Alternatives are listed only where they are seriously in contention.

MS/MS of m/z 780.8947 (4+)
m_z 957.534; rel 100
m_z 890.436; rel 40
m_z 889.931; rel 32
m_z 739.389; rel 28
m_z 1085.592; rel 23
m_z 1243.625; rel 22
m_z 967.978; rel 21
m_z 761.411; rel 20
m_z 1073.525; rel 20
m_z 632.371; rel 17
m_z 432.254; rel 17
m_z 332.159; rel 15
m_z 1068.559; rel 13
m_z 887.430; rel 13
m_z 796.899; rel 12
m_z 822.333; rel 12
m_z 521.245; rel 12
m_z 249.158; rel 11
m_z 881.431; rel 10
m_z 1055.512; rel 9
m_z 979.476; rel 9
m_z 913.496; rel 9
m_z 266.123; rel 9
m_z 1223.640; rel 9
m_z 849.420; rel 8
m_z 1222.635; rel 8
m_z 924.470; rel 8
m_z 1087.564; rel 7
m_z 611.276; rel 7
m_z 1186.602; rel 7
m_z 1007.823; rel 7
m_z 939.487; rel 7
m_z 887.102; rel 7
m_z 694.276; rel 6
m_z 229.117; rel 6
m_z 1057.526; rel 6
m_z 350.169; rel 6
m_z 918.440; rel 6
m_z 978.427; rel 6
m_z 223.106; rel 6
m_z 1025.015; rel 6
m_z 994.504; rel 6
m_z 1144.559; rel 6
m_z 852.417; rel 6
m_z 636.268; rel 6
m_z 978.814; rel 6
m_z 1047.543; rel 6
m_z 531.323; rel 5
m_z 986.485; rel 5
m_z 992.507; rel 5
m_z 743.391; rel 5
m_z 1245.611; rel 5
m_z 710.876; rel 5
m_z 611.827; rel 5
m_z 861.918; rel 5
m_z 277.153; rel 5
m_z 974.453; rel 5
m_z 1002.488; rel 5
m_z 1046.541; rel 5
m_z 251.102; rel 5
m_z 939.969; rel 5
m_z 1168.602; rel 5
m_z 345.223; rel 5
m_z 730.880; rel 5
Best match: VSYILTH[Carbamidomethyl]DSIGVGEDGPTHQPVETVSGLR
Certainty: 0.45
Lower-ranked matches: VSYILTHD[Carbamidomethyl]SIGVGEDGPTHQPVETVSGLR 0.25
The peaks do not settle the modification site.
Neutral mass: 3119.550 Da
Ions assigned under the best match:
345.223,y3
432.254,y4
531.323,y5
632.371,y6
761.411,y7
957.534,y9
1085.592,y10
1222.635,y11
611.827,y11++
710.876,y13++
739.389,y14++
796.899,y15++
889.931,y17++
967.978,y19++
924.470,y26+++
978.814,y27+++
1007.823,y28+++
350.169,b3
986.485,b8
1073.525,b9
1186.602,b10
1243.625,b11
743.391,y7-H2O
1068.559,y10-NH3
730.880,y14-NH3++
852.417,y16-H2O++
332.159,b3-H2O
1055.512,b9-H2O
1168.602,b10-H2O
890.436,b17-H2O++
223.106,internal SY-CO
229.117,internal VE
249.158,internal YI-CO
251.102,internal SY
266.123,internal HQ
277.153,internal YI
1223.640,y11 iso1

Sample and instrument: Source species: Phaeodactylum tricornutum. The peptides result from digestion with trypsin. Data were collected on Q Exactive Plus.